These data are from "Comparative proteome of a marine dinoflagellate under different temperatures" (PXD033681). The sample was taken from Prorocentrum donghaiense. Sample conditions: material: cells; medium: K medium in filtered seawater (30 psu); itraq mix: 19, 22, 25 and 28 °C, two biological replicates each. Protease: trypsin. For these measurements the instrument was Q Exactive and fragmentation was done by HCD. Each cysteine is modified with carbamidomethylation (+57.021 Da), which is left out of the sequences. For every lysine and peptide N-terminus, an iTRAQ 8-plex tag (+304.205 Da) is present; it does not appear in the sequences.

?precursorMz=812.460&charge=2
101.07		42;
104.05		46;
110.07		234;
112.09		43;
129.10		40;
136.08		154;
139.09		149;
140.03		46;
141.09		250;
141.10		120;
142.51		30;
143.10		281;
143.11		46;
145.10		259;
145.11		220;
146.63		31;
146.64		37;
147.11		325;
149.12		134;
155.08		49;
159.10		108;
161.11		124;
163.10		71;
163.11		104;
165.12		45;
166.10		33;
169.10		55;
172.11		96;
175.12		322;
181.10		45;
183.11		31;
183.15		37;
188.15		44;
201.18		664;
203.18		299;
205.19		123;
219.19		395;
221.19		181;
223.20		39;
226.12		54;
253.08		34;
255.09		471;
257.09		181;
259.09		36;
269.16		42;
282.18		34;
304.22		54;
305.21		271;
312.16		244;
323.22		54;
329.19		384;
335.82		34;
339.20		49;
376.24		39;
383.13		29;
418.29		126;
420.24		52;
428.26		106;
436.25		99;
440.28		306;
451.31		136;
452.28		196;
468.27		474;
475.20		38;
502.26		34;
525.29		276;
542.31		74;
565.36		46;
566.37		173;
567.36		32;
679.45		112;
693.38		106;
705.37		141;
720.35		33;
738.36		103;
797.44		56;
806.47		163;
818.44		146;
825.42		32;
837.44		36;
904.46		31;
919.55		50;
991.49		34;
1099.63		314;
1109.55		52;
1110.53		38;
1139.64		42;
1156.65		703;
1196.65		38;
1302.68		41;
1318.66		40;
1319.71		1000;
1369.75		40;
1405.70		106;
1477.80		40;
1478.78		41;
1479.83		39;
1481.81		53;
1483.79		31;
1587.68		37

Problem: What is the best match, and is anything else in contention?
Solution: YGPAIIYNVPGR (0.99)

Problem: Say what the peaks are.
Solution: [(175.12, "y1"), (329.19, "y3"), (428.26, "y4"), (542.31, "y5"), (705.37, "y6"), (818.44, "y7"), (1099.63, "y10"), (1156.65, "y11"), (468.27, "b1"), (525.29, "b2"), (693.38, "b4"), (806.47, "b5"), (919.55, "b6"), (1196.65, "b8"), (312.16, "y3-NH3"), (1139.64, "y11-NH3"), (440.28, "a1"), (226.12, "int GPA"), (282.18, "int PAI"), (339.20, "int GPAI"), (112.09, "imm(R-NH3)"), (136.08, "imm(Y)")]